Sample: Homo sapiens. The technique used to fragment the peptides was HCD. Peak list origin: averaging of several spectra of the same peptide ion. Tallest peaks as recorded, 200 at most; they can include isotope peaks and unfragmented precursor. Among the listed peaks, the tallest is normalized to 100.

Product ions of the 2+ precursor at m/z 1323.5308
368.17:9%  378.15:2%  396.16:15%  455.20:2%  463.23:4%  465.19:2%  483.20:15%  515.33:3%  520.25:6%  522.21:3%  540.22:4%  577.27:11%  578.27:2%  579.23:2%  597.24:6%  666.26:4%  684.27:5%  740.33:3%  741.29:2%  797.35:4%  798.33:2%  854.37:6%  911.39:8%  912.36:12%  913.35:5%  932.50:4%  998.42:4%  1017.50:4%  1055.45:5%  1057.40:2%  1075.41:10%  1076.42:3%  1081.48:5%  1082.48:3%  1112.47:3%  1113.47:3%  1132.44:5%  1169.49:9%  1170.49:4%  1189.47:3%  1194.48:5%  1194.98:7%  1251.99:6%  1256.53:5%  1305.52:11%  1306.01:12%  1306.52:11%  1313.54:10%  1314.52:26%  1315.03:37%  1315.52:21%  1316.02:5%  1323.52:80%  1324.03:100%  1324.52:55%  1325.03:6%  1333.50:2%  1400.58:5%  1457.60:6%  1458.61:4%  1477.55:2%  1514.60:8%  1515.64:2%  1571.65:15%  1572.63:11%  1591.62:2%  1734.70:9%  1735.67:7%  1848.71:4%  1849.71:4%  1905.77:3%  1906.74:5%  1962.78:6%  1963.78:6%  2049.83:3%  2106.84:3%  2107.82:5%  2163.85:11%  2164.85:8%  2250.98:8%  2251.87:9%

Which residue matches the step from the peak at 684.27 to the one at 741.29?
Observed 57.02, residue mass 57.02, matched to glycine (G).

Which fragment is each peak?
m/z 463.23: y5
m/z 520.25: y6 +G
m/z 577.27: y7 +G
m/z 740.33: y8 +Y
m/z 797.35: y9 +G
m/z 854.37: y10 +G
m/z 911.39: y11 +G
m/z 998.42: y12 +S
m/z 1055.45: y13 +G
m/z 1112.47: y14 +G
m/z 1169.49: y15 +G
m/z 1256.53: y16 +S
m/z 1313.54: y17 +G
m/z 1400.58: y18 +S
m/z 1457.60: y19 +G
m/z 1514.60: y20 +G
m/z 1571.65: y21 +G
m/z 1734.70: y22 +Y
m/z 1848.71: y23 +N
m/z 1905.77: y24 +G
m/z 1962.78: y25 +G
m/z 2049.83: y26 +S
m/z 2106.84: y27 +G
m/z 2163.85: y28 +G
m/z 1194.48: y30++ +HS
m/z 396.16: b5
m/z 483.20: b6 +S
m/z 540.22: b7 +G
m/z 597.24: b8 +G
m/z 684.27: b9 +S
m/z 741.29: b10 +G
m/z 798.33: b11 +G
m/z 912.36: b12 +N
m/z 1075.41: b13 +Y
m/z 1132.44: b14 +G
m/z 1189.47: b15 +G
m/z 1333.50: b17 +GS
m/z 1477.55: b19 +GS
m/z 1591.62: b21 +GG
m/z 1735.67: b23 +GS
m/z 1906.74: b26 +GGG
m/z 378.15: b5-H2O
m/z 465.19: b6-H2O
m/z 522.21: b7-H2O
m/z 579.23: b8-H2O
m/z 666.26: b9-H2O
m/z 1057.40: b13-H2O
m/z 368.17: a5
m/z 455.20: a6
m/z 1305.52: a17
m/z 1314.52: precursor-H2O++
m/z 1323.52: precursor++
m/z 578.27: y7 isotope
m/z 913.35: b12 isotope
m/z 1076.42: b13 isotope
m/z 1113.47: y14 isotope
m/z 1170.49: y15 isotope
m/z 1194.98: y30++ isotope
m/z 1306.52: a17 isotope
m/z 1315.03: precursor-H2O++ isotope
m/z 1315.52: precursor-H2O++ 2nd isotope
m/z 1316.02: precursor-H2O++ 3rd isotope
m/z 1324.03: precursor++ isotope
m/z 1324.52: precursor++ 2nd isotope
m/z 1325.03: precursor++ 3rd isotope
m/z 1458.61: y19 isotope
m/z 1572.63: y21 isotope
m/z 1849.71: y23 isotope
m/z 1963.78: y25 isotope
m/z 2107.82: y27 isotope
m/z 2164.85: y28 isotope

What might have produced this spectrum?
SGGGHSGGSGGNYGGGSGSGGGSGGGYGGGSGSR
Chance of being right: 0.99

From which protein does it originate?
Keratin, type I cytoskeletal 9 (KRT9, P35527), residues 546 to 579.

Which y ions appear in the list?
y5, y6, y7, y8, y9, y10, y11, y12, y13, y14, y15, y16, y17, y18, y19, y20, y21, y22, y23, y24, y25, y26, y27, y28 and y30.